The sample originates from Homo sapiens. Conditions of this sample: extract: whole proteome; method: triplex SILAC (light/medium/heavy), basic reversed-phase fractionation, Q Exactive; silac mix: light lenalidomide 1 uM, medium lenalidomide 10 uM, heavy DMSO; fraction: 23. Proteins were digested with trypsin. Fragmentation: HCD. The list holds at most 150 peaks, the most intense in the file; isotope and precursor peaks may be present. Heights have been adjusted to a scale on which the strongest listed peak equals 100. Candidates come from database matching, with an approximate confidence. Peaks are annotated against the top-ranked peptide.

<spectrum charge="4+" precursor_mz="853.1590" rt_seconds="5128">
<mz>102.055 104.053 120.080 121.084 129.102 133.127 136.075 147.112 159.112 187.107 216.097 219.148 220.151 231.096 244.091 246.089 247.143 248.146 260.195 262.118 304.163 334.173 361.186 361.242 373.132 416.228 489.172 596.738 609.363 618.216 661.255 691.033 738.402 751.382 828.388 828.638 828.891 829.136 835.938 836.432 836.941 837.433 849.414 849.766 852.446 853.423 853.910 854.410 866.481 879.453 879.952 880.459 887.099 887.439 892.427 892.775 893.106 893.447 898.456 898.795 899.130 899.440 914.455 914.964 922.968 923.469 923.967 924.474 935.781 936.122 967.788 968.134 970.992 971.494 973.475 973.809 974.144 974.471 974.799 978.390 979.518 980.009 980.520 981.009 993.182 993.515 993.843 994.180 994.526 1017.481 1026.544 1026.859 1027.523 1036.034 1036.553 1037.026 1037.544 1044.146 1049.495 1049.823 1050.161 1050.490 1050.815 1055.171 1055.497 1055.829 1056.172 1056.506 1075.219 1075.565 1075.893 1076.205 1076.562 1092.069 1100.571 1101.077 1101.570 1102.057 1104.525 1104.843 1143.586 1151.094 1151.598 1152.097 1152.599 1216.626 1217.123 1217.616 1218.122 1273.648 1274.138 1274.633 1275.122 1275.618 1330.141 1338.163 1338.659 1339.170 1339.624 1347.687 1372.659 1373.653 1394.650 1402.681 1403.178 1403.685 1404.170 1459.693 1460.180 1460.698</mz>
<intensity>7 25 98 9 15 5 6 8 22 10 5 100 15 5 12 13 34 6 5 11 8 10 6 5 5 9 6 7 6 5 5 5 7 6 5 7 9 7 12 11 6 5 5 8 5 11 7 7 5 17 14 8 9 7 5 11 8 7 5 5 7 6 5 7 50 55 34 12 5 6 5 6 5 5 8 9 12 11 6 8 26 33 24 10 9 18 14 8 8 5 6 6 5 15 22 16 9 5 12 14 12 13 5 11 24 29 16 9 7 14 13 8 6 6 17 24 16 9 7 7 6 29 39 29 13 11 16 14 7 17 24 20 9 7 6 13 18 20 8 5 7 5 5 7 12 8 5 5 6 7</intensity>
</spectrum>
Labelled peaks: 147.112: y(1) +K; 260.195: y(2) +L; 361.242: y(3) +T; 609.363: y(5) +TF; 738.402: y(6) +E; 866.481: y(7) +K; 1143.586: y(9) +YN; 1372.659: y(11) +ND; 835.938: y(14)++ +GLK; 879.453: y(15)++ +S; 922.968: y(16)++ +S; 979.518: y(17)++ +L; 1036.034: y(18)++ +L; 691.033: y(18)+++; 1100.571: y(19)++ +E; 1151.094: y(20)++ +T; 1216.626: y(21)++ +M; 1273.648: y(22)++ +N; 849.414: y(22)+++; 1338.163: y(23)++ +E; 892.427: y(23)+++; 1402.681: y(24)++ +E; 1459.693: y(25)++ +N; 973.475: y(25)+++; 1055.171: y(28)+++ +GGM; 828.388: y(29)++++ +F; 247.143: b(2) +VF; 304.163: b(3) +G; 361.186: b(4) +G; 978.390: b(9); 129.102: y(1)-H2O; 914.455: y(16)-NH3++; 970.992: y(17)-NH3++; 1027.523: y(18)-NH3++; 1092.069: y(19)-NH3++; 219.148: a(2); 216.097: NE-CO internal; 231.096: TE internal; 244.091: NE internal; 246.089: MN internal; 262.118: FGG internal; 373.132: NEE internal; 102.055: Imm-E; 104.053: Imm-M; 120.080: Imm-F; 136.075: Imm-Y; 121.084: Imm-F 13C; 220.151: a(2) 13C; 248.146: b(2) 13C; 828.638: y(29)++++ 13C; 828.891: y(29)++++ 13C2; 829.136: y(29)++++ 13C3; 879.952: y(15)++ 13C; 880.459: y(15)++ 13C2; 914.964: y(16)-NH3++ 13C; 923.469: y(16)++ 13C; 923.967: y(16)++ 13C2; 924.474: y(16)++ 13C3; 971.494: y(17)-NH3++ 13C; 973.809: y(25)+++ 13C; 974.144: y(25)+++ 13C2; 974.471: y(25)+++ 13C3; 1055.497: y(28)+++ 13C; 1055.829: y(28)+++ 13C2; 1056.172: y(28)+++ 13C3; 1101.077: y(19)++ 13C; 1101.570: y(19)++ 13C2; 1151.598: y(20)++ 13C; 1152.097: y(20)++ 13C2; 1152.599: y(20)++ 13C3; 1217.123: y(21)++ 13C; 1217.616: y(21)++ 13C2; 1218.122: y(21)++ 13C3; 1338.659: y(23)++ 13C; 1339.170: y(23)++ 13C2; 1373.653: y(11) 13C; 1403.178: y(24)++ 13C; 1403.685: y(24)++ 13C2
Possible peptides:
- VFGGMNEENMTELLSSGLKNDYNKETFTLK (99%)
Modified residues: none
Chemical formula: C148H233N37O51S2
Calculated monoisotopic mass: 3408.6218 Da
Precursor error: -4.4 ppm
Intensity explained: 64%
Source protein: Muskelin (MKLN1, Q9UL63)
Protein's organism: Homo sapiens
Neutral mass: 3408.607 Da